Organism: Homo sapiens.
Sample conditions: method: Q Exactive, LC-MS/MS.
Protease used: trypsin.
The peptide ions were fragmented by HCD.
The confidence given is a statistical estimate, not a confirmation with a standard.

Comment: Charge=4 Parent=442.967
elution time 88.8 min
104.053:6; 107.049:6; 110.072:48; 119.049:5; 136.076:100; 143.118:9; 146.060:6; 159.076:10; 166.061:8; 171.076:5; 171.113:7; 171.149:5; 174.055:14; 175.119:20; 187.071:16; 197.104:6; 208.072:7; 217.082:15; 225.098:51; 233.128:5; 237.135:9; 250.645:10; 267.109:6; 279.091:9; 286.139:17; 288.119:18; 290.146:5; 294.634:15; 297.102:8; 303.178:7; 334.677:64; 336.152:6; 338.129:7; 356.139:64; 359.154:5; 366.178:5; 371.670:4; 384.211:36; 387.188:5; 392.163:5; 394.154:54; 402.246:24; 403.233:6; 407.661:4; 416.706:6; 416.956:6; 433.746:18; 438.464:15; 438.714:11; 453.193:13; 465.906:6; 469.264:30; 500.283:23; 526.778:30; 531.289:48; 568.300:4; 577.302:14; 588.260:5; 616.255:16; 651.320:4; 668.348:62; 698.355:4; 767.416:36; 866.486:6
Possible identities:
1. SHMPYTDAVVHEVQR [very strong]
Modified residues: none
Monoisotopic mass: 1767.8363 Da
Explained intensity: 80%
Protein: Cytochrome P450 2C9 (CYP2C9, P11712)
Organism: Homo sapiens
Neutral mass: 1767.839 Da
Order not shown by the fragments: S1-H2
Assignments:
Y immonium	136.076
y5++	334.677
b3	356.139
y5	668.348
b2	225.098
y4	531.289
H immonium	110.072
y6	767.416
y6++	384.211
y8++	469.264
y9++	526.778
y3	402.246
y1	175.119
y7++	433.746
int. TDA	288.119
int. DAV	286.139
b5	616.255
int. DA	187.071
precursor-H2O++++	438.464
int. TD	217.082
y10++	577.302
b4	453.193
precursor-NH3++++	438.714
int. DA-CO	159.076
int. AV-CO	143.118
int. VH	237.135
y2	303.178
b3-H2O	338.129
int. AV	171.113
M immonium	104.053
a2	197.104
int. HE	267.109
y7	866.486
b6++	359.154
a5	588.260
int. VHE	366.178
int. TDAV	387.188
int. MPY	392.163
b7-H2O++	407.661
y5-NH3	651.320
y10-H2O++	568.300
y12-H2O++	698.355